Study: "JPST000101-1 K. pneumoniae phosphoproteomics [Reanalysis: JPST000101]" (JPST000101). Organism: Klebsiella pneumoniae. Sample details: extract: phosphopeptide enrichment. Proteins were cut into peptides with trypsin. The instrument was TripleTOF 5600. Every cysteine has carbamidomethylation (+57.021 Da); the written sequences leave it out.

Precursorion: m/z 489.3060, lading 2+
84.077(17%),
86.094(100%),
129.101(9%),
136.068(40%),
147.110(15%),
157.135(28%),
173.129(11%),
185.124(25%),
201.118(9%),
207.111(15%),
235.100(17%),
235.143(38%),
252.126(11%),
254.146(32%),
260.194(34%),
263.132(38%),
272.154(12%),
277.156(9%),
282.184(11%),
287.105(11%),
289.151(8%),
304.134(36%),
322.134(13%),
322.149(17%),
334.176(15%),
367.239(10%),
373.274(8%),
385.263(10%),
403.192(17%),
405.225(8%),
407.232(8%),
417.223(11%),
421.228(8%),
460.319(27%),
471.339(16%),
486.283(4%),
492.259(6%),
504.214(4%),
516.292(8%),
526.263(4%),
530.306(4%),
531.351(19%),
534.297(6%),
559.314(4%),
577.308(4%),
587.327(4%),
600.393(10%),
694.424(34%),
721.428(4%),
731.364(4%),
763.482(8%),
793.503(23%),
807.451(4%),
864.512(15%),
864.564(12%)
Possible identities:
1. IAVYASILK: 99%
Modified residues: none | Elemental formula: C47H80N10O12 | Calculated monoisotopic mass: 976.5957 Da | Cleavages seen: 8 of 8 | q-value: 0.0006
Peaks accounted for: 147.110 y1, 260.194 y2, 373.274 y3, 460.319 y4, 531.351 y5, 694.424 y6, 864.512 y8, 185.124 b2, 129.101 y1-H2O, 587.327 b6-H2O, 157.135 a2, 334.176 AVY internal, 86.094 imm L/I